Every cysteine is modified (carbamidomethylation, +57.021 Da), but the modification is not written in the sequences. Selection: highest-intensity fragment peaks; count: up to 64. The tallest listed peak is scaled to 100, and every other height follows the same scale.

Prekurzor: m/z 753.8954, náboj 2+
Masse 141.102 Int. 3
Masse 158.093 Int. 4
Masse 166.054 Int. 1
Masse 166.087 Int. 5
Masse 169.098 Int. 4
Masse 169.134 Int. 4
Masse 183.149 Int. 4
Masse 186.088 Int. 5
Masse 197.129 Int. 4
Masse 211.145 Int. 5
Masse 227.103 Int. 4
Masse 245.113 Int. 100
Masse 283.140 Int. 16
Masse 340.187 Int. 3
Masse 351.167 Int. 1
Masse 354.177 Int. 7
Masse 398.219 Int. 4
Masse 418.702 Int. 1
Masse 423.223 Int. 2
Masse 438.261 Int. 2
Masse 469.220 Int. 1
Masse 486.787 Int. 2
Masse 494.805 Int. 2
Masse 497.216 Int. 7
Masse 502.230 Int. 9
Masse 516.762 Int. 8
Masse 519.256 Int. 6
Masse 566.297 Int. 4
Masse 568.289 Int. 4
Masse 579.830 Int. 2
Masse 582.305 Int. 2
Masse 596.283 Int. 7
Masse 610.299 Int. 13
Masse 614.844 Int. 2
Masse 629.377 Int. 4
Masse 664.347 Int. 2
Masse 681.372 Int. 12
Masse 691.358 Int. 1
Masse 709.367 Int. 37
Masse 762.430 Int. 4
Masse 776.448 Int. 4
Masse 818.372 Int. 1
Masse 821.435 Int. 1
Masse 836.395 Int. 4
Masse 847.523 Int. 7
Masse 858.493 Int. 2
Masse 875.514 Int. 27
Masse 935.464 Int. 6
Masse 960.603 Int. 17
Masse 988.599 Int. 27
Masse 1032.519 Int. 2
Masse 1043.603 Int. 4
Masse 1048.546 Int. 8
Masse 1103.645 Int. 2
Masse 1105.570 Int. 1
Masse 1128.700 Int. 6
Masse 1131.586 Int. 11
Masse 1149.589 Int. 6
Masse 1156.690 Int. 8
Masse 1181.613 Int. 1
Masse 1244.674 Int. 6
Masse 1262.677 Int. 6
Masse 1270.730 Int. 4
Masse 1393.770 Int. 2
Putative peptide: LPDFHVPEITIPE (99%)
Calculated mass: 1505.7766 Da | Backbone bonds with an ion: 8 of 12 | From protein: Apolipoprotein B-100 (Apob, E9Q414) | Measured neutral mass: 1505.776 Da | Order taken from the database: L1-P2, F4-H5, P7-E8, P12-E13
Marked peaks: 245.113 -> y(2)+, 709.367 -> b(6)+, 610.299 -> b(5)+, 681.372 -> a(6)+, 1131.586 -> b(10)-H2O+, 1048.546 -> b(9)+, 596.283 -> internal PDFHV, 497.216 -> internal PDFH, 1149.589 -> b(10)+, 1244.674 -> b(11)-H2O+, 1262.677 -> b(11)+, 935.464 -> b(8)+, 211.145 -> b(2)+, 197.129 -> internal VP, 183.149 -> a(2)+, 227.103 -> y(2)-H2O+, 169.134 -> internal VP-CO, 566.297 -> b(10)-H2O++, 340.187 -> y(3)-H2O+, 582.305 -> y(10)-H2O++, 1181.613 -> y(10)+, 691.358 -> b(6)-H2O+

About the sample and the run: No protease was added before measurement. Mass spectrometer used: Q Exactive.